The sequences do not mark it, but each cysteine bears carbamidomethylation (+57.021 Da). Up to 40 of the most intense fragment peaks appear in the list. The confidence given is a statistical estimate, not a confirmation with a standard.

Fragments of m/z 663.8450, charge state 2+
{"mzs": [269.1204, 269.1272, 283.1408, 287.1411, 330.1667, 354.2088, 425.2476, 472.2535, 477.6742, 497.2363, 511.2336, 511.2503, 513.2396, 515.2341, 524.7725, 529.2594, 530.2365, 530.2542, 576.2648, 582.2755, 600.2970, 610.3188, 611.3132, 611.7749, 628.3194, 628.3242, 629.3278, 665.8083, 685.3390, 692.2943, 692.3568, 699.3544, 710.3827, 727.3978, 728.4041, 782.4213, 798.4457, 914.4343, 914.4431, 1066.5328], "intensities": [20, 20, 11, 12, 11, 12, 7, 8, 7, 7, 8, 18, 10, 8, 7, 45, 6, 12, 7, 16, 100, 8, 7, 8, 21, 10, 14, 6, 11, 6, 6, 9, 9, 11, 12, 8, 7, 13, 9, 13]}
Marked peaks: 529.2594 -> y5, 600.2970 -> y6 +A, 699.3544 -> y7 +V, 628.3242 -> b6, 727.3978 -> b7 +V, 798.4457 -> b8 +A, 1066.5328 -> b11 +PNG, 511.2503 -> y5-H2O, 269.1272 -> b3-H2O, 497.2363 -> b5-H2O, 610.3188 -> b6-H2O, 611.3132 -> b6-NH3, 710.3827 -> b7-NH3, 283.1408 -> internal-APN, 330.1667 -> internal-TLD
Candidates, best first:
1. GQTLDIVAPNGLE (0.60)
2. GQTLDLVAPNGLE (0.20)
The sequence fits with Ile and with Leu.
Precursor neutral mass: 1325.675 Da

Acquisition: Species of origin: Caulobacter vibrioides NA1000. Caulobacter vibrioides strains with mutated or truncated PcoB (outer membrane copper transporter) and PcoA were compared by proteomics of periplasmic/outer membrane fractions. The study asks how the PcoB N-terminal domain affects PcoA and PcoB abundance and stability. Sample conditions: strain: NA1000; medium: PYE. Peptides were produced with trypsin as the protease. Spectra from timsTOF Pro.